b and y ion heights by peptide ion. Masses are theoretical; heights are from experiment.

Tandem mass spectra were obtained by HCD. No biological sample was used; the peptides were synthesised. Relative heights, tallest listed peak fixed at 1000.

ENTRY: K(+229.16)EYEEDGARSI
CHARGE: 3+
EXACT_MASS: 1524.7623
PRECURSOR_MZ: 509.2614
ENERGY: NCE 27
# m/z  rel_int  Ion
132.1019  20  y1+
219.1339  40  y2+
244.1575  30  b2++
252.1505  20  y5++
309.6639  30  y6++
325.6892  30  b3++
374.1852  20  y7++
375.2350  90  y3+
390.2105  100  b4++
446.2722  60  y4+
454.7318  30  b5++
487.3078  1000  b2+
503.2936  460  y5+
512.2452  30  b6++
520.2382  40  y9++
618.3206  540  y6+
650.3711  530  b3+
654.3251  40  b9++
697.8411  40  b10++
747.3632  510  y7+
779.4137  250  b4+
876.4058  140  y8+
908.4563  20  b5+
1039.4691  20  y9+
//

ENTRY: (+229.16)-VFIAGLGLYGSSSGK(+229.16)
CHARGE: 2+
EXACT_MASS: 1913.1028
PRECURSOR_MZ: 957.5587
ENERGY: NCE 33
# m/z  rel_int  Ion
329.2386  1000  b1+
376.2757  170  y1+
433.2972  220  y2+
476.3070  970  b2+
520.3292  200  y3+
589.3911  850  b3+
607.3613  220  y4+
660.4282  640  b4+
663.3668  10  y12++
694.3933  150  y5+
717.4497  410  b5+
751.4147  530  y6+
793.4430  10  y14++
830.5338  350  b6+
887.5552  260  b7+
914.4781  430  y7+
1000.6393  210  b8+
1027.5621  110  y8+
1084.5836  440  y9+
1163.7026  100  b9+
1197.6677  90  y10+
1220.7241  30  b10+
1254.6891  310  y11+
1307.7561  40  b11+
1325.7262  310  y12+
1394.7881  10  b12+
1438.8103  100  y13+
1585.8788  110  y14+
//

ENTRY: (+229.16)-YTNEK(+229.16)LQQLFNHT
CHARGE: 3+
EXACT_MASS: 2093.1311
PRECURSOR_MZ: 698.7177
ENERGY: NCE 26
# m/z  rel_int  Ion
257.1244  500  y2+
371.1674  167  y3+
668.3873  167  b7++
732.4166  333  b8++
788.9586  500  b9++
862.4928  500  b10++
919.5143  1000  b11++
//

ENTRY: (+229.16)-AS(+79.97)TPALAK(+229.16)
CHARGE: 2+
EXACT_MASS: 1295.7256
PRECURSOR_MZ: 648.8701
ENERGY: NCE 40
# m/z  rel_int  Ion
301.2073  900  b1+
376.2757  900  y1+
447.3128  890  y2+
468.2057  140  b2+
560.3969  380  y3+
631.4340  140  y4+
728.4868  1000  y5+
829.5345  250  y6+
//

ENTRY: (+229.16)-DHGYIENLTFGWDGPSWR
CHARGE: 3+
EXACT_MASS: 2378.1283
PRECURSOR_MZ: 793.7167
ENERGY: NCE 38
# m/z  rel_int  Ion
175.1190  140  y1+
241.6317  60  b2++
270.1424  190  b3++
345.1971  380  b1+
351.6741  580  b4++
361.1983  50  y2+
408.2161  240  b5++
472.7374  440  b6++
482.2561  130  b2+
529.7589  480  b7++
539.2775  340  b3+
545.2831  100  y4+
554.2540  20  y9++
586.3009  130  b8++
602.3045  1000  y5+
636.8247  30  b9++
702.3409  620  b4+
717.3315  180  y6+
718.3413  60  y12++
815.4249  190  b5+
903.4108  90  y7+
944.4675  130  b6+
960.4323  340  y8+
1058.5105  100  b7+
1107.5006  210  y9+
1171.5945  20  b8+
1208.5483  140  y10+
1321.6324  20  y11+
//

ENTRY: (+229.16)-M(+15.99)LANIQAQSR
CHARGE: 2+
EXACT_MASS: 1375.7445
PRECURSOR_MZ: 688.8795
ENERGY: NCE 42
# m/z  rel_int  Ion
175.1190  1000  y1+
262.1510  260  y2+
377.2056  320  b1+
390.2096  180  y3+
461.2467  300  y4+
490.2897  150  b2+
561.3268  120  b3+
589.3052  260  y5+
675.3697  340  b4+
702.3893  180  y6+
788.4538  80  b5+
816.4323  270  y7+
887.4694  550  y8+
916.5123  30  b6+
987.5494  20  b7+
1000.5534  460  y9+
1115.6080  20  b8+
//

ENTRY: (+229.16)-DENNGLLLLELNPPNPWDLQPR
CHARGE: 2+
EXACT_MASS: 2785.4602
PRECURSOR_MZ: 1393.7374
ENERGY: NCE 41
# m/z  rel_int  Ion
175.1190  130  y1+
272.1717  270  y2+
345.1971  470  b1+
400.2303  90  y3+
474.2397  280  b2+
513.3143  1000  y4+
588.2827  250  b3+
628.3413  60  y5+
702.3256  300  b4+
759.3470  690  b5+
872.4312  810  b6+
911.4734  200  y7+
985.5152  530  b7+
1098.5992  290  b8+
1122.5691  90  y9+
1211.6833  50  b9+
1219.6218  340  y10+
1333.6648  60  y11+
1340.7260  70  b10+
1446.7488  60  y12+
1688.8755  40  y14+
//

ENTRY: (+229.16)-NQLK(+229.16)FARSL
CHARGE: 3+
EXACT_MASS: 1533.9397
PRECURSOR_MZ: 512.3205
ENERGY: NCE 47
# m/z  rel_int  Ion
132.1019  220  y1+
219.1339  210  y2+
344.2131  680  b1+
375.2350  100  y3+
446.2722  190  y4+
471.8105  1000  b4++
472.2717  830  b2+
475.8029  90  y6++
532.3449  60  y7++
545.3447  250  b5++
580.8632  170  b6++
585.3558  370  b3+
593.3406  180  y5+
596.3742  50  y8++
950.5984  30  y6+
//